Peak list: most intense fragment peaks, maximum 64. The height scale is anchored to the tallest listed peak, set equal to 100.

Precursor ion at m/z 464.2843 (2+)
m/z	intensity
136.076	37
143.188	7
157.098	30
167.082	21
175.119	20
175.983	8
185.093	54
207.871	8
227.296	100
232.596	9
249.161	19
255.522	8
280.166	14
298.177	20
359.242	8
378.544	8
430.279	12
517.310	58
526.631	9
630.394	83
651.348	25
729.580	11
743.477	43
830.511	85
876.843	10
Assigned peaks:
y1+: 175.119
y3+: 359.242
y4+: 430.279
y5+: 517.310
y6+: 630.394
y7+: 743.477
y8+: 830.511
b2+: 185.093
b3+: 298.177
b2-H2O+: 167.082
b3-H2O+: 280.166
a2+: 157.098
Top hit: PSIISAALR
Chance of being right: 99%
Error: -0.9 ppm
Matched intensity: 63%
Bonds covered: 7 of 8
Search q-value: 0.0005
Neutral mass: 926.554 Da
Termini: one end was not made by the enzyme
Stretches of unproven order: A7-L8

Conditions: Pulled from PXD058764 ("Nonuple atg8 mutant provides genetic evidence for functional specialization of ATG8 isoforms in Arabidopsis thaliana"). Organism: Arabidopsis thaliana. The sample: strain: Col-0; material: seedlings, 7-day-old; extract: streptavidin pull-down of biotinylated proteins, on-bead trypsin digest. Peptides were generated by digestion with trypsin. Precursors were fragmented using HCD; instrument: Orbitrap Exploris 480.